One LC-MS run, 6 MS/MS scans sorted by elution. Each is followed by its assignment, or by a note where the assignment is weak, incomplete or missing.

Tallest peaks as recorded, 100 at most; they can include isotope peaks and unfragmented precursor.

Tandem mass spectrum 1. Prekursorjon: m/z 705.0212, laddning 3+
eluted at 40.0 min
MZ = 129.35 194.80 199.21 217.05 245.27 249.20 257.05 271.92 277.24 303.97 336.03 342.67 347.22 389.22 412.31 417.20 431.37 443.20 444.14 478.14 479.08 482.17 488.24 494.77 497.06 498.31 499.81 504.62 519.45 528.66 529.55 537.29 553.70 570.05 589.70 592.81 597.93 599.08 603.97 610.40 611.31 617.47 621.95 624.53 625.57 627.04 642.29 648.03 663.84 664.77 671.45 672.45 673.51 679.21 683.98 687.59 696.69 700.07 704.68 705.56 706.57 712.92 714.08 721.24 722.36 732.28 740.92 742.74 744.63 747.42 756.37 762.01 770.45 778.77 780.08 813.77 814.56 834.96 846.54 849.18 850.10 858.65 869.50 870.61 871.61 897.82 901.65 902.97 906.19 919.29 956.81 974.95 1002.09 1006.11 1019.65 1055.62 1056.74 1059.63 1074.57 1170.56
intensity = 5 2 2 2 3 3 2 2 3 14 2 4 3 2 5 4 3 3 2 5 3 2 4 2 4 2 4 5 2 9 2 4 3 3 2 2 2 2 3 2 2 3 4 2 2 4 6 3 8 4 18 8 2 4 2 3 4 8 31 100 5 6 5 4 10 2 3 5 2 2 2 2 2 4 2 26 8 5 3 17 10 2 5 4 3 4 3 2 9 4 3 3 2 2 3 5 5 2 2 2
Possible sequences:
#1 GDMLAAIDRN(+0.98)GQKAPAQEAR | 98%
Bonds covered: 8 of 19
What each peak is:
671.45,y6
870.61,y8
499.81,y9^2
1055.62,y10
528.66,y10^2
1170.56,y11
663.84,y12^2
813.77,y15^2
849.18,y16^2
417.20,b4
488.24,b5
871.61,y8 isotope

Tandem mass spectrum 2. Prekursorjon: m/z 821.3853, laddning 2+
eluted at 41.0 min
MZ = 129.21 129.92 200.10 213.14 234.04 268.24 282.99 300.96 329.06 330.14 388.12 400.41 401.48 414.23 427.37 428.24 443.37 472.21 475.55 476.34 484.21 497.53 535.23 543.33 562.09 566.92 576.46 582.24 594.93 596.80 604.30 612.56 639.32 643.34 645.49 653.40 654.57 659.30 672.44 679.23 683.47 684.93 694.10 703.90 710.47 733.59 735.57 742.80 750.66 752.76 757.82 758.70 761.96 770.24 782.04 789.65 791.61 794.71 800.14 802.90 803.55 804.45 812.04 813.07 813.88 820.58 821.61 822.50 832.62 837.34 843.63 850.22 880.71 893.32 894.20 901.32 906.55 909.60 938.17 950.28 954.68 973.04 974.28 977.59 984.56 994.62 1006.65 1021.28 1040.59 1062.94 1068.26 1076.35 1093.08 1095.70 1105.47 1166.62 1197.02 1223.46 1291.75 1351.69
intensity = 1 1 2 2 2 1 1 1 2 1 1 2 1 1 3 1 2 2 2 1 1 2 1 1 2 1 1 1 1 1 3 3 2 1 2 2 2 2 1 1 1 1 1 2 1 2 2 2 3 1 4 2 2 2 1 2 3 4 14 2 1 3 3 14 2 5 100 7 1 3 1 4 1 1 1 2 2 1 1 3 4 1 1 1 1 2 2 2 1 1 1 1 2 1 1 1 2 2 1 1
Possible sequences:
#1 (+43.01)-QRFEEFNTAGQGSK | 80%
What each peak is:
234.04,y2
909.60,y9
604.30,b4
994.62,b7
1166.62,b9
1223.46,b10
1351.69,b11
129.92,y1-17

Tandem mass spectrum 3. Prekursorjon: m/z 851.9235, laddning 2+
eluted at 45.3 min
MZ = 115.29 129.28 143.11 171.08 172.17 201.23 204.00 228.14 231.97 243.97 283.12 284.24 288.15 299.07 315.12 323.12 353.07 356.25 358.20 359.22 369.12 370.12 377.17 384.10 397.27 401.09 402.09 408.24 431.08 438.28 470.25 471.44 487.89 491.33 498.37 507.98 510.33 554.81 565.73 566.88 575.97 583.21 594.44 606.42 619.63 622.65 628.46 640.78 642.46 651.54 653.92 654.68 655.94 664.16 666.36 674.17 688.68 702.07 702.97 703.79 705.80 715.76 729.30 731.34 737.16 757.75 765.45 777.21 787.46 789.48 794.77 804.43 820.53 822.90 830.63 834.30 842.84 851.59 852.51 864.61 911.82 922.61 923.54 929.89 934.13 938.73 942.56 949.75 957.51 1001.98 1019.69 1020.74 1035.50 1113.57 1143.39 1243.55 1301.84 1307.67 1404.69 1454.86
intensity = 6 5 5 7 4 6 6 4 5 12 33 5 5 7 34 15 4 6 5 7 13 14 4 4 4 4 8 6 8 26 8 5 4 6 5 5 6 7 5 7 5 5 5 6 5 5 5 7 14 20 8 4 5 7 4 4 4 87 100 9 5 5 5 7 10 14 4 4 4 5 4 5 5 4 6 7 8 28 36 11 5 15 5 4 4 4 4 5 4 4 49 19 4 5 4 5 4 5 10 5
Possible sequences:
#1 (+43.01)-AEASPGQPPASGATPPKP | 85%
Bonds covered: 5 of 17
What each peak is:
438.28,y4
922.61,y10
1019.69,y11
651.54,y14^2
315.12,b3
402.09,b4
323.12,y3-18
642.46,y14-18^2
384.10,b4-18
666.36,b7-18
243.97,b2 or y2
842.84,p-18^2
923.54,y10 isotope
1020.74,y11 isotope

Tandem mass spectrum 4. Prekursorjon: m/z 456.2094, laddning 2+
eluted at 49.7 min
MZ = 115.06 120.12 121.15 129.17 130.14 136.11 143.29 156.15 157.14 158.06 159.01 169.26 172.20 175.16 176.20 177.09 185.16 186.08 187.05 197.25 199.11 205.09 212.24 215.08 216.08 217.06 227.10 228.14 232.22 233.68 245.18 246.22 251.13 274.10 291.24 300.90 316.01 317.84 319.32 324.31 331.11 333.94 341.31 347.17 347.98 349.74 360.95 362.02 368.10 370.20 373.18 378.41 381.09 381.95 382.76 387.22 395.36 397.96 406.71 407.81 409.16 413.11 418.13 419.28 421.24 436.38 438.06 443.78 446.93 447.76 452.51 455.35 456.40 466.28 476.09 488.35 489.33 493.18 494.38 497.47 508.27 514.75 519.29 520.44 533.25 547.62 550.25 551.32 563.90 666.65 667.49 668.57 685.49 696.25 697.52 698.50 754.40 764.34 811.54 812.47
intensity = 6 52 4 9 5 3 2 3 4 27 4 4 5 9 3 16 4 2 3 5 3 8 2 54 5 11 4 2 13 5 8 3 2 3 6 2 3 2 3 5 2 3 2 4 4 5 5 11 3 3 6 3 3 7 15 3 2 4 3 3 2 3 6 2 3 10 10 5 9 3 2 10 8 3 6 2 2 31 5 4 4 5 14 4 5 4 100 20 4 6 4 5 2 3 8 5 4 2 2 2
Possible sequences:
#1 (+43.01)-GGGFGGGGFR | 90%
Bonds covered: 6 of 9
What each peak is:
175.16,y1
436.38,y4
493.18,y5
550.25,y6
697.52,y7
754.40,y8
158.06,b2
215.08,b3
362.02,b4
187.05,a3
120.12,Imm-F
494.38,y5 isotope
551.32,y6 isotope

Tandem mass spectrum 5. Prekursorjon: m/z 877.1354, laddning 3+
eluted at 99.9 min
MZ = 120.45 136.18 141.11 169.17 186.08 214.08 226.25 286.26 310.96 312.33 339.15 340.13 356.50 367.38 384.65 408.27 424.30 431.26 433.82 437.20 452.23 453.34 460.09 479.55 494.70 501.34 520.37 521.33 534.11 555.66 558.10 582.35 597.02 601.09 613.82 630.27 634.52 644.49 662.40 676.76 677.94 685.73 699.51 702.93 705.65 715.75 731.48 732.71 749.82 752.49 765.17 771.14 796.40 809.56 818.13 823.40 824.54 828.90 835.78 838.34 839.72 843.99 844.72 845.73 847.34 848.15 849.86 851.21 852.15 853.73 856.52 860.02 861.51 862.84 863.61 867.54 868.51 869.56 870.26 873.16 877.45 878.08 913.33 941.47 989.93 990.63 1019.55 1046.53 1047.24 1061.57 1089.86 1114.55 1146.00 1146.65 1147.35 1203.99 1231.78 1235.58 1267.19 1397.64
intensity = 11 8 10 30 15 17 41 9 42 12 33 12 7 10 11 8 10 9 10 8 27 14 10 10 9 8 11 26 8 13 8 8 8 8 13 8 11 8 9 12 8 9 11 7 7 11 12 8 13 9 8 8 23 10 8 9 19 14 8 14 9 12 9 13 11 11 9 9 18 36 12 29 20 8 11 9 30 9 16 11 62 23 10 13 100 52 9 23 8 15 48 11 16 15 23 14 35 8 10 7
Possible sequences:
#1 PAGILSIPGVYGGLVDKMPMGALMNK | 90%
Bonds covered: 8 of 25
What each peak is:
861.51,y8
1235.58,y11
862.84,y16^2
989.93,y19^2
1089.86,y21^2
169.17,b2
226.25,b3
339.15,b4
452.23,b5
634.52,b7-18
731.48,b8-18
141.11,a2
521.33,b6-18 or y15^3
136.18,Imm-Y

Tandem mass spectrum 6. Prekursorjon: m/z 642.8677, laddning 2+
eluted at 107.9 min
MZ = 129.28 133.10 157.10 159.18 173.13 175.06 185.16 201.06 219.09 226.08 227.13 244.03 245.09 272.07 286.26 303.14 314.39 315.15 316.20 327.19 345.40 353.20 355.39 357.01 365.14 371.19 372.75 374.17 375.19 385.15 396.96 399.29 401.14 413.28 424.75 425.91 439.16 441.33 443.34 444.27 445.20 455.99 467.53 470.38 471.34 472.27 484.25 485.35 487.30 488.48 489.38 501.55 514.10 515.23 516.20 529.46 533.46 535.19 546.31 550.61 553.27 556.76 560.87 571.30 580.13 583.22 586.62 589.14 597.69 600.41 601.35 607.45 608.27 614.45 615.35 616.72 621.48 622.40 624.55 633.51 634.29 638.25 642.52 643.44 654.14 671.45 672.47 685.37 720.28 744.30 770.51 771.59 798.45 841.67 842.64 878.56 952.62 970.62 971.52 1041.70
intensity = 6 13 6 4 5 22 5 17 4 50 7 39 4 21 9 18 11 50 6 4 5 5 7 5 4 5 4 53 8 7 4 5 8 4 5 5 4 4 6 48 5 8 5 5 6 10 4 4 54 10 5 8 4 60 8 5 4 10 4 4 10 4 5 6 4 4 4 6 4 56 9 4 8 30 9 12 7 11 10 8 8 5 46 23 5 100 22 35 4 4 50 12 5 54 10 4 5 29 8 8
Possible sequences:
#1 (+43.01)-SLAEAVALIAQR | 90%
Bonds covered: 10 of 11
What each peak is:
175.06,y1
303.14,y2
374.17,y3
487.30,y4
600.41,y5
671.45,y6
770.51,y7
841.67,y8
970.62,y9
1041.70,y10
244.03,b2
315.15,b3
444.27,b4
515.23,b5
614.45,b6
685.37,b7
798.45,b8
157.10,y1-18
286.26,y2-17
470.38,y4-17
952.62,y9-18
226.08,b2-18
375.19,y3 isotope
445.20,b4 isotope
488.48,y4 isotope
516.20,b5 isotope
601.35,y5 isotope
615.35,b6 isotope
672.47,y6 isotope
771.59,y7 isotope
842.64,y8 isotope
971.52,y9 isotope

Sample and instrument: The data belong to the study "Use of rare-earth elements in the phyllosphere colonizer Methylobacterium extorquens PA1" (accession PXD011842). Organism of origin: Methylorubrum extorquens PA1. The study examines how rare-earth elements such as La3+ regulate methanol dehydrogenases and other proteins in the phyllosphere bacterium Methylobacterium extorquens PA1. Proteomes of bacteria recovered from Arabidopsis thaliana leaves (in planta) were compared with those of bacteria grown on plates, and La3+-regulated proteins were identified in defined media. Experimental condition: strain: PA1; material: bacterial cells; setting: in planta (Arabidopsis thaliana phyllosphere). Protein cleavage by trypsin. Setup: Orbitrap Fusion, HCD. Fragment m/z values are accurate only to about 0.5.